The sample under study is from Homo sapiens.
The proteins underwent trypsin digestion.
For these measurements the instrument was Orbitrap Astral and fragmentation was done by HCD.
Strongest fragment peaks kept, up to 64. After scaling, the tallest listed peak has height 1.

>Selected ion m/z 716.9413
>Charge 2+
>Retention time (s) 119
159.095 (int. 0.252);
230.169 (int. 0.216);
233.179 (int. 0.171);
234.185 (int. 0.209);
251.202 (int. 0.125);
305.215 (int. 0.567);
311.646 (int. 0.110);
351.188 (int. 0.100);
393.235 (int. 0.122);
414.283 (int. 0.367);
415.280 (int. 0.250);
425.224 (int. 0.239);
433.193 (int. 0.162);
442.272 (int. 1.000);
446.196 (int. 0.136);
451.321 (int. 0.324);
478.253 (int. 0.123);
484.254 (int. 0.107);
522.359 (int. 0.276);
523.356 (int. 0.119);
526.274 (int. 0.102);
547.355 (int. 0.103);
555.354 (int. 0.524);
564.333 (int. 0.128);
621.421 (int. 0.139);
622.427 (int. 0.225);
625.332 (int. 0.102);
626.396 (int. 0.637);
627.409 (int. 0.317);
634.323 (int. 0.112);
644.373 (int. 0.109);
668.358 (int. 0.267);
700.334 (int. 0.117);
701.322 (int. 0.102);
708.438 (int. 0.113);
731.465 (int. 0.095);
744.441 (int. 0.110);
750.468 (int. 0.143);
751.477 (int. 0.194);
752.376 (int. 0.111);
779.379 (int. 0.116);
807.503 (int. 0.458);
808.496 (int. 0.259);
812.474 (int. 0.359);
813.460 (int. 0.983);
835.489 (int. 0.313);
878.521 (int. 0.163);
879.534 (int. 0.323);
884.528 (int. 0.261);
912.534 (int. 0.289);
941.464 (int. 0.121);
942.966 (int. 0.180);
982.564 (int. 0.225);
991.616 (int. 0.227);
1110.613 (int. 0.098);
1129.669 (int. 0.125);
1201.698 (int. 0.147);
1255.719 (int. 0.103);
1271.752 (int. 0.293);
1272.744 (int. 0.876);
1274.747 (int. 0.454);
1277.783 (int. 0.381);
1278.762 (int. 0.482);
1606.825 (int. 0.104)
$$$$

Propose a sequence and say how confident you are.
(+304.21)-HLAGEVAK(+304.21)
Match confidence: high

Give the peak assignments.
  305.215 intact tag
  414.283 a1
  442.272 b1
  451.321 y1
  522.359 y2
  555.354 b2
  621.421 y3
  626.396 b3
  708.438 parent-NH3++
  750.468 y4
  807.503 y5
  812.474 b5
  878.521 y6
  982.564 b7
  991.616 y7

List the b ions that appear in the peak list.
b1, b2, b3, b5 and b7.

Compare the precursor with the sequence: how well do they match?
The computed m/z is 716.9420; the error is therefore -1.0 ppm.

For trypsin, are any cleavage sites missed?
It has none.

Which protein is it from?
26S proteasome non-ATPase regulatory subunit 2 (PSMD2, Q13200), residues 161 to 168.